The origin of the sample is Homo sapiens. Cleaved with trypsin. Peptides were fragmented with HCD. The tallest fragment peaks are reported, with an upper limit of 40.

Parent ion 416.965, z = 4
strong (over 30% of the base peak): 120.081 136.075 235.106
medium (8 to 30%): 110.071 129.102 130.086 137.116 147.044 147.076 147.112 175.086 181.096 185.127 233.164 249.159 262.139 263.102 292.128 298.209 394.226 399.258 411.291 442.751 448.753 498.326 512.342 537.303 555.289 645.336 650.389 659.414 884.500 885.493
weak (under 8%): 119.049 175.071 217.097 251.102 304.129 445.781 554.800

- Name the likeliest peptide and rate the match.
  DFIYQNPHIFKDK
Probability: 0.99

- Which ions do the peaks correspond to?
  y_1: 147.112
y_2: 262.139
y_4: 537.303
y_5: 650.389
y_6²⁺: 394.226
y_7: 884.500
y_7²⁺: 442.751
y_10²⁺: 645.336
b_2: 263.102
y_1-H2O: 129.102
y_1-NH3: 130.086
y_9-H2O²⁺: 554.800
y_9-NH3²⁺: 555.289
a_2: 235.106
internal YQ: 292.128
imm H: 110.071
imm F: 120.081
imm Y: 136.075

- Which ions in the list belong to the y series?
  y1, y2, y4, y5, y6, y7 and y10.

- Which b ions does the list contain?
  b2.

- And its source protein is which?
  Protein arginine N-methyltransferase 3 (PRMT3, O60678), residues 245 to 257.

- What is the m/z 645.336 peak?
  The peak at m/z 645.336 is assigned to y_10²⁺, which represents the last 10 residues (YQNPHIFKDK), charge 2+.